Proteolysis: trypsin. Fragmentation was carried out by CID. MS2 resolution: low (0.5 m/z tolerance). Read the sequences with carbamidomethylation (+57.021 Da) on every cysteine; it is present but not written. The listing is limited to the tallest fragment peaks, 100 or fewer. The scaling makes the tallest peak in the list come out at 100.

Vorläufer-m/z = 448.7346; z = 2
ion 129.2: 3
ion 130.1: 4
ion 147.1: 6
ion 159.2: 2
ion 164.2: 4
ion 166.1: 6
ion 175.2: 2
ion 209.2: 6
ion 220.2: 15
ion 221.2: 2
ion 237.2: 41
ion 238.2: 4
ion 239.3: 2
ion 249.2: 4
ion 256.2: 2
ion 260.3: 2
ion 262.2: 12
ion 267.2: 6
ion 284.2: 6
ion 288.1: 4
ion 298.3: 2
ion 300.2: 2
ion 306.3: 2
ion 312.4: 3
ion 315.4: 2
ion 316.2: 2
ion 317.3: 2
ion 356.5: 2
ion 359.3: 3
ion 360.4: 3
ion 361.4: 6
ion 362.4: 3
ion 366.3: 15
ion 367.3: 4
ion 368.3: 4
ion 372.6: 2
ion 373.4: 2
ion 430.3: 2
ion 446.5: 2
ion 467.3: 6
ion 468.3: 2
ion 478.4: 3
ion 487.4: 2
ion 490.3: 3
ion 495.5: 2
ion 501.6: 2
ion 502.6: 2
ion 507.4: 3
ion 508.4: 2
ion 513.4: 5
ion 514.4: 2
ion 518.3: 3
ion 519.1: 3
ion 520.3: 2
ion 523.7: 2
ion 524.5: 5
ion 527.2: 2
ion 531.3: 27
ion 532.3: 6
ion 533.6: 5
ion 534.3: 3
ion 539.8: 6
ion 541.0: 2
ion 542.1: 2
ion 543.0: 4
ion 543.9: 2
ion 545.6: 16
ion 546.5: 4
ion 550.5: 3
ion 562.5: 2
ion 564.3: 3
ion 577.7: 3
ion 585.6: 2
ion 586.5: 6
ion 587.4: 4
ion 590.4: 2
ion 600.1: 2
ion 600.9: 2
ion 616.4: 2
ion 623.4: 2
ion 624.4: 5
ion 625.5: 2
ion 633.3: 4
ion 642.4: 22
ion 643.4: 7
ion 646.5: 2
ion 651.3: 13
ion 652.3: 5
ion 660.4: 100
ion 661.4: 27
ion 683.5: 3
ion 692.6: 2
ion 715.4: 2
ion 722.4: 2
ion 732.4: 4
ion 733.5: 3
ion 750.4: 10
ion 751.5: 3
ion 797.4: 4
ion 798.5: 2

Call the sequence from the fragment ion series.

Neutral mass 895.455 Da (precursor m/z 448.7346, 2+).

y series, C-terminal end first, starting from the mass of water plus a proton (19.018):
y1 147.1: +128.1 = K/Q
y 531.3: +384.2 = an open gap
y 660.4: +129.1 = E
y 797.4: +137.0 = H
From the end of the y ladder to the whole peptide (MH+): 99.1 = V

b series, read from the N-terminus, beginning at a proton (1.007):
b2 237.2: +236.2 = perhaps H + V (order unknown)
b3 366.3: +129.1 = E
b4 467.3: +101.0 = T
b5 564.3: +97.0 = P
b6 750.4: +186.1 = W
MH+ - H2O - last b ion: 128.1 = K/Q

Peptide match VHETPWK; calc. mass 895.455 Da. The mass differences alone cannot distinguish K from Q.

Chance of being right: 99%
Peaks accounted for: y1-18 at 129.2 | y1-17 at 130.1 | y1 at 147.1 | imm. W at 159.2 | a2 at 209.2 | b2-17 at 220.2 | b2 at 237.2 | y2-17 at 316.2 | b3 at 366.3 | b3 isotope at 367.3 | b4 at 467.3 | b4 isotope at 468.3 | y4-18 at 513.4 | y4-18 isotope at 514.4 | y4 at 531.3 | y4 isotope at 532.3 | b5 at 564.3 | y5-18 at 642.4 | y5 at 660.4 | y5 isotope at 661.4 | b6-18 at 732.4 | b6-18 isotope at 733.5 | b6 at 750.4 | b6 isotope at 751.5 | y6 at 797.4 | y6 isotope at 798.5